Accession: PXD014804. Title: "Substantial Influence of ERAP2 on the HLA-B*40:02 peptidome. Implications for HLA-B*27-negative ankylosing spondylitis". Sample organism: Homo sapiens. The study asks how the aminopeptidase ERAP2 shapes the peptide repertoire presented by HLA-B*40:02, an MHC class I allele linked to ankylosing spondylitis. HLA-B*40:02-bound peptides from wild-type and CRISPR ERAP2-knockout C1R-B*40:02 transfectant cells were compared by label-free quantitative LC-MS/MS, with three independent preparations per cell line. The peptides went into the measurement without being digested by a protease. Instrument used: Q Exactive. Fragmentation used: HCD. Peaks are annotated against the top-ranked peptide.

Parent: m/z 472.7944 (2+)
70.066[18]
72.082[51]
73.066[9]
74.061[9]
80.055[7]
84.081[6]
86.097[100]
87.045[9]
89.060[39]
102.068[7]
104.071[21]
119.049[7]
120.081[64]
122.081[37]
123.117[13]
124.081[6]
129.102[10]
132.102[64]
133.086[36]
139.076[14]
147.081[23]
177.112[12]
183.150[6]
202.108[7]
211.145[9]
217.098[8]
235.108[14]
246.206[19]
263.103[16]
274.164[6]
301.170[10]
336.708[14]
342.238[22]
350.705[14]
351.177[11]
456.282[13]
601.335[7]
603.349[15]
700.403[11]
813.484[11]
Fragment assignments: 132.10 (y1 +L), 342.24 (y3 +PL), 263.10 (b2 +FD), 603.35 (b5 +IKV), 700.40 (b6 +P), 350.71 (b6^2), 813.48 (b7 +L), 235.11 (a2), 183.15 (internal PL-28), 211.15 (internal PL), 456.28 (internal DIKV), 70.07 (Imm-P), 72.08 (Imm-V), 84.08 (Imm-K-17), 86.10 (Imm-L/I), 120.08 (Imm-F)
First choice: FDIKVPLL
Confidence: strong, 95%
Other possibilities: none in contention
Modified residues: none
Formula: C47H77N9O11
Calculated monoisotopic mass: 943.5743 Da
Error: -0.0 ppm
Intensity explained: 56%
Source protein: N-acetylglucosamine-6-sulfatase (GNS, P15586)
Organism: Homo sapiens
Measured neutral mass: 943.574 Da
Order taken from the database: F1-D2, I3-V5